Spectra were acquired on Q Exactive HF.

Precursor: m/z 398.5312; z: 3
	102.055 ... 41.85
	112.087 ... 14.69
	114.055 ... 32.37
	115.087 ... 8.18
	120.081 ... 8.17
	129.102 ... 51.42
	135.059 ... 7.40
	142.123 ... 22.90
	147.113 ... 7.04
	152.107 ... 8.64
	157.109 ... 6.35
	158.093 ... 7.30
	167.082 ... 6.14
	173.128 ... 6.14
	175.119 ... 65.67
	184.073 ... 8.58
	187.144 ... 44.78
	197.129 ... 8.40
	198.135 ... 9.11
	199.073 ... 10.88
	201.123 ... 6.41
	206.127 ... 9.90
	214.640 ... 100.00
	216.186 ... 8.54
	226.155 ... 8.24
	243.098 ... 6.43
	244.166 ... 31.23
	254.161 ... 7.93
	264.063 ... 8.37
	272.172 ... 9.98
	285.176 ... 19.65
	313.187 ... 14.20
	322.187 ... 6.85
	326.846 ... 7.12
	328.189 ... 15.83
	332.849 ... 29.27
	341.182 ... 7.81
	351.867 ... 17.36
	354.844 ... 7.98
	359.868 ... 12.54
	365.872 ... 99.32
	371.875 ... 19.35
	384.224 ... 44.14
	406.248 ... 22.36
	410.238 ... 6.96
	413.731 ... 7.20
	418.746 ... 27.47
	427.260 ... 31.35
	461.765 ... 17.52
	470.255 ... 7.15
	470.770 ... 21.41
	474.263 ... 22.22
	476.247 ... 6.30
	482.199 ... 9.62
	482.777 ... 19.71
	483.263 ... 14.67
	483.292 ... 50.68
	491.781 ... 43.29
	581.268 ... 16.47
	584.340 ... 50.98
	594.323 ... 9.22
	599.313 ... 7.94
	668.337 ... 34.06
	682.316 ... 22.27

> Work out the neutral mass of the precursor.
Evaluating 3 × (m/z − 1.00728) gives 1192.572 Da.

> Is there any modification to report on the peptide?
Yes, this peptide carries acetylation on the N-terminus and phosphorylation on S6.

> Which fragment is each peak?
175.119 y1 +R, 214.640 y3^2 +PR, 476.247 y7^2, 114.055 b1 +(ac)-A, 243.098 b2 +E, 599.313 b5 +SLR, 157.109 y1-H2O, 158.093 y1-NH3, 206.127 y3-NH3^2, 427.260 y7-H3PO4^2, 491.781 y8-H3PO4^2, 668.337 b6-H3PO4, 365.872 parent-H3PO4^3, 102.055 Imm-E, 112.087 Imm-R-NH3

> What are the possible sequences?
  (ac)-AESLRS(ph)PRR	0.98

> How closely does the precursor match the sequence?
We calculate m/z 398.5311, so the error is +0.3 ppm.

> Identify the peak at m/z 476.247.
m/z 476.247: y7^2, the last 7 residues (SLRSPRR), charge 2+.